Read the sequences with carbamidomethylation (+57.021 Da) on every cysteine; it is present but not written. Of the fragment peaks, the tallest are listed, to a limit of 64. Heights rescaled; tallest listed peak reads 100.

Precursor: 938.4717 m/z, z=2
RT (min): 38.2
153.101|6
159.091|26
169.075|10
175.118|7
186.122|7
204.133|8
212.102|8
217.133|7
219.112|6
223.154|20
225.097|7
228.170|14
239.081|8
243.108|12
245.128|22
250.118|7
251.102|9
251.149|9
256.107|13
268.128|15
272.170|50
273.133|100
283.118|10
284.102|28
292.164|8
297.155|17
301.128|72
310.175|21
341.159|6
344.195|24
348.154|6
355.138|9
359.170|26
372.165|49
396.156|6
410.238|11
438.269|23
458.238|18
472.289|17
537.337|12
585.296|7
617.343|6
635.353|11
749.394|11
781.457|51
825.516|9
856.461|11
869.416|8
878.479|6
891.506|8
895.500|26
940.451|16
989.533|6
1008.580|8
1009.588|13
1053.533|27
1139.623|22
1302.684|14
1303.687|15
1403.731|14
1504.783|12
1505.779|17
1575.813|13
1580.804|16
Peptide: NWATTYMINPFVKYK
Confidence: 0.99
PTMs: none
Molecular formula: C90H130N20O22S
Calculated monoisotopic mass: 1874.9389 Da
Share of listed intensity explained: 66%
Cleavages seen: 11 of 14
From protein: Porin (Fjoh_1779, A5FJ03)
Measured neutral mass: 1874.929 Da
Marked peaks: 159.09 (Imm-W), 212.10 (int NP), 217.13 (int PF-CO), 228.17 (int VK), 245.13 (int PF), 273.13 (a2), 283.12 (b2-H2O), 284.10 (b2-NH3), 292.16 (y2-H2O), 301.13 (b2), 310.18 (y2), 341.16 (int WAT-H2O), 344.20 (int PFV), 355.14 (b3-NH3), 359.17 (int WAT), 372.17 (b3), 396.16 (int TYM), 438.27 (y3), 458.24 (int NPFV), 472.29 (int PFVK), 537.34 (y4), 635.35 (int PFVKY), 781.46 (y6), 878.48 (y7-NH3), 895.50 (y7), 1008.58 (y8), 1139.62 (y9), 1302.68 (y10), 1303.69 (y10 M+1), 1403.73 (y11), 1504.78 (y12), 1505.78 (y12 M+1), 1575.81 (y13)

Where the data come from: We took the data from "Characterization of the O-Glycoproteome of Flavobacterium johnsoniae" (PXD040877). Organism of origin: Flavobacterium johnsoniae UW101. Recorded for this sample: strain: UW101; material: soluble fraction; extract: SDS-PAGE gel bands, trypsin digest. Protease used: trypsin. Acquisition instrument: Orbitrap Fusion Lumos.